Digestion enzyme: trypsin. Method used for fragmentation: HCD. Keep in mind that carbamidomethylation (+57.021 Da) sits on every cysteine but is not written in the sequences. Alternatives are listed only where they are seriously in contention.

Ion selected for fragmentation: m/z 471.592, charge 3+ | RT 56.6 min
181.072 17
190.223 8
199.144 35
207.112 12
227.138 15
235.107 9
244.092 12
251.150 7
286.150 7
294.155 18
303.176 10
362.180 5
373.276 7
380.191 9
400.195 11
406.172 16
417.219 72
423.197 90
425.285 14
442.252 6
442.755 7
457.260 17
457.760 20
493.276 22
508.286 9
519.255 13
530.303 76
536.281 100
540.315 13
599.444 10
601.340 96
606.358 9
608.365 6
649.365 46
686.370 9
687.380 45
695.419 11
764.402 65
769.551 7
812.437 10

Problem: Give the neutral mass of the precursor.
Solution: Neutral mass = 3 × (m/z − 1.00728) = 1411.754 Da.

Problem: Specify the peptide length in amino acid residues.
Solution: Residues: 11.

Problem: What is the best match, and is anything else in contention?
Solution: (carb)-HLEIIYAINQR (confidence 99%)

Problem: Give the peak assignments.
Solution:
m/z 181.072: b1
m/z 207.112: int YA-28
m/z 235.107: int YA
m/z 286.150: y2-17
m/z 294.155: b2
m/z 303.176: y2
m/z 400.195: y3-17
m/z 417.219: y3
m/z 423.197: b3
m/z 508.286: a4
m/z 530.303: y4
m/z 536.281: b4
m/z 601.340: y5
m/z 649.365: b5
m/z 764.402: y6